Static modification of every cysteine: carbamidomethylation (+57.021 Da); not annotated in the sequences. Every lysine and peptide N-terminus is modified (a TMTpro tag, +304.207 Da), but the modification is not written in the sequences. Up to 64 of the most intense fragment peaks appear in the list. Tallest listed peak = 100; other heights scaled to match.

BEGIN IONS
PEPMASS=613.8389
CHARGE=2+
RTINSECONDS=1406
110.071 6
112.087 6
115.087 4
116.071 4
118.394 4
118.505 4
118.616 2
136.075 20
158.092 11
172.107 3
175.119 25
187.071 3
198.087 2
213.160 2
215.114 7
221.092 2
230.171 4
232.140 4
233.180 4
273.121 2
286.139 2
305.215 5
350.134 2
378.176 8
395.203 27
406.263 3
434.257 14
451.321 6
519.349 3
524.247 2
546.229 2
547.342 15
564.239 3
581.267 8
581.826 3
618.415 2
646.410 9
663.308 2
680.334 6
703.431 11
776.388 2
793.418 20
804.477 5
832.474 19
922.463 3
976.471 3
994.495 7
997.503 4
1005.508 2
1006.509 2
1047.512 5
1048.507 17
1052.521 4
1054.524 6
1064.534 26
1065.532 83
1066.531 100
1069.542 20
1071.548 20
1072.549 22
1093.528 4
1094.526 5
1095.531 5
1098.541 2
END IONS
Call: ELVGEYGR (prob. 0.99)
Mods: only the fixed ones; Elemental formula: C48[13C]7H88N12[15N]2O17; Mass error: +0.4 ppm; Share of listed intensity explained: 38%; Bonds covered: 7 of 7; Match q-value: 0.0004; Organism: Homo sapiens; Precursor neutral mass: 1225.663 Da
Fragment annotation: 112.087 [immonium R-NH3]; 136.075 [immonium Y]; 158.092 [y1-NH3]; 175.119 [y1]; 215.114 [y2-NH3]; 232.140 [y2]; 286.139 [int VGE]; 305.215 [cleaved tag]; 350.134 [int GEY]; 378.176 [y3-NH3]; 395.203 [y3]; 406.263 [a1]; 434.257 [b1]; 519.349 [a2]; 524.247 [y4]; 547.342 [b2]; 564.239 [y5-NH3]; 581.267 [y5]; 618.415 [a3]; 646.410 [b3]; 663.308 [y6-NH3]; 680.334 [y6]; 703.431 [b4]; 776.388 [y7-NH3]; 793.418 [y7]; 804.477 [a5]; 832.474 [b5]

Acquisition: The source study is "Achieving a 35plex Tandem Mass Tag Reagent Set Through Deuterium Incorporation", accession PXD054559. The sample material stems from Homo sapiens. Sample details: material: cells. Digested with trypsin. Fragmentation was done with HCD.